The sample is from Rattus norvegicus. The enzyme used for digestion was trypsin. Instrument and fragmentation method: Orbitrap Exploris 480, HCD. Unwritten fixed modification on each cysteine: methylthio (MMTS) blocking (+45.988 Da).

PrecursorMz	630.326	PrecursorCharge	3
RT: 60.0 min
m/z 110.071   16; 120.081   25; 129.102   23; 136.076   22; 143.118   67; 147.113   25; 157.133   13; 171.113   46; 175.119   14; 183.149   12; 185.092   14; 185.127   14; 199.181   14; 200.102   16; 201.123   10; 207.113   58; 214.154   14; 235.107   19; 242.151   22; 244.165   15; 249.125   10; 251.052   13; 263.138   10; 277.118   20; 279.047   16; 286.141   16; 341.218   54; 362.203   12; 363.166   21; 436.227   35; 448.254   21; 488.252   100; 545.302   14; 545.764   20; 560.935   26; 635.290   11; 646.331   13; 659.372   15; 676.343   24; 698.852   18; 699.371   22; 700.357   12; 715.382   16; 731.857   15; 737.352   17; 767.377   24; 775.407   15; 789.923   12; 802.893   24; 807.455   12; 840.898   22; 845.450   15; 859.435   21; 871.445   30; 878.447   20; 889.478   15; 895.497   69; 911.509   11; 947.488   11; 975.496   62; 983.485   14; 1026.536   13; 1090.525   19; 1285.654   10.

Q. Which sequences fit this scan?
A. SFQIQASTMPVSHISQK
Estimated probability: 99%

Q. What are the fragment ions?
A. {"895.497": "y8", "207.113": "a2", "120.081": "imm(F)", "147.113": "y1", "129.102": "y1-18", "699.371": "y6", "363.166": "b3", "448.254": "y8^2", "235.107": "b2", "698.852": "y13-17^2", "110.071": "imm(H)", "1026.536": "y9", "362.203": "y3", "1285.654": "y12"}

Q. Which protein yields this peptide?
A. Vacuolar protein sorting 13 homolog A (Vps13a, A0A8I5ZVN0), residues 805 to 821.

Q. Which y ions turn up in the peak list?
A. y1, y3, y6, y8, y9 and y12.

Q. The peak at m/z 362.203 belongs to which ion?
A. mz=362.203; ion=y3; description=the last 3 residues (SQK), charge 1+